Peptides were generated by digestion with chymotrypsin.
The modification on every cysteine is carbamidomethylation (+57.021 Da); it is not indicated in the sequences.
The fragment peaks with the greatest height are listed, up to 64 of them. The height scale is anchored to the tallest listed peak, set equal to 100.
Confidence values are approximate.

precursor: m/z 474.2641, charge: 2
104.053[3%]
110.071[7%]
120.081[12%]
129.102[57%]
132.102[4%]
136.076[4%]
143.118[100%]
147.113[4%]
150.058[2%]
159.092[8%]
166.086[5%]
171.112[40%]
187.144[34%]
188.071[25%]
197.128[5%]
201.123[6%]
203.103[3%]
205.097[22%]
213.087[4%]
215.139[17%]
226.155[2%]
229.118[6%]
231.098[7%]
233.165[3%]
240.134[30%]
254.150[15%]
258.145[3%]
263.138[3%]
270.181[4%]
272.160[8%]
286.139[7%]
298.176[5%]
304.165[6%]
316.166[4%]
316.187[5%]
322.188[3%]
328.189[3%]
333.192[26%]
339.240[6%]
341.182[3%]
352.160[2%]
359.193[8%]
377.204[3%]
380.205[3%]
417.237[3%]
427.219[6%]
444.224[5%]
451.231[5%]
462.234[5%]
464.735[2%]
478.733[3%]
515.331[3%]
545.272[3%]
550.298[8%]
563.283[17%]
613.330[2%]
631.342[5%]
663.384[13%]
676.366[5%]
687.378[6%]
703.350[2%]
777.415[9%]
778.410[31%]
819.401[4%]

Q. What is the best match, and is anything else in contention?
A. GITLTEKW
Certainty: 99%

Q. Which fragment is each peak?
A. 143.118 a2, 159.092 W immonium, 171.112 b2, 187.144 int(IT-CO), 197.128 int(IT-H2O), 203.103 int(TE-CO), 205.097 y1, 213.087 int(TE-H2O), 215.139 int(IT), 231.098 int(TE), 240.134 int(EK-H2O), 254.150 b3-H2O, 258.145 int(EK), 272.160 b3, 298.176 int(TLT-H2O), 316.166 y2-NH3, 316.187 int(TLT), 333.192 y2, 341.182 int(TEK-H2O), 359.193 int(TEK), 380.205 y6-H2O++, 444.224 y3-H2O, 462.234 y3, 545.272 y4-H2O, 563.283 y4, 676.366 y5, 777.415 y6

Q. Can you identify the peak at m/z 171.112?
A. m/z: 171.112 | Ion: b2 | Description: the first 2 residues (GI), charge 1+